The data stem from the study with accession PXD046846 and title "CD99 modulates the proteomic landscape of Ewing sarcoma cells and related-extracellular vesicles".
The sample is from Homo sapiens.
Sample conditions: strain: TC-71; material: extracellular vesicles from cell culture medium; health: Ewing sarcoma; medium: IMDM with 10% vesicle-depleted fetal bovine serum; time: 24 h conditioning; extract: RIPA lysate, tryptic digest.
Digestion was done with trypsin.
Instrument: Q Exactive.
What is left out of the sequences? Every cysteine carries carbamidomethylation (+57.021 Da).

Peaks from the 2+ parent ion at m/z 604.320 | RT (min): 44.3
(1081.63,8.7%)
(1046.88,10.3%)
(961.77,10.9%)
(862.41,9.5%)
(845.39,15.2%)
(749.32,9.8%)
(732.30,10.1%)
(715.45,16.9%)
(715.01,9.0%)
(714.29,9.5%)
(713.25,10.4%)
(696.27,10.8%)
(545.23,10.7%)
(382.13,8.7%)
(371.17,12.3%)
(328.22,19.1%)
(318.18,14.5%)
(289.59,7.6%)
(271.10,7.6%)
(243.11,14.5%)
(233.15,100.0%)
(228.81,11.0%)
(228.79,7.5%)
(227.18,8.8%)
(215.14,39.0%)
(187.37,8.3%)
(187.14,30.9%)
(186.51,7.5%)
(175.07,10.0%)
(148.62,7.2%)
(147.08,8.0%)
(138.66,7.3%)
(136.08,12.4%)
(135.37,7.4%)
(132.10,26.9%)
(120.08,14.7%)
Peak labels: y1 (132.10), y2 (233.15), b2 (175.07), b5 (545.23), b7 (749.32), b8 (862.41), y2-H2O (215.14), y3-H2O (328.22), b7-NH3 (732.30), b8-NH3 (845.39), a2 (147.08), IL internal (227.18), QN internal (243.11), FGI internal (318.18), QNQ internal (371.17), Imm-F (120.08)
Hits:
* SSQNQFGILTL (99%)
Elemental formula: C53H86N14O18
Explained intensity: 61%
Cleavages seen: 6 of 10
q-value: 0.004
Source protein: Complement C3 (C3, Q2UVX4)
Residues: 180-190
Measured neutral mass: 1206.625 Da
Cleavage: one end was not made by the enzyme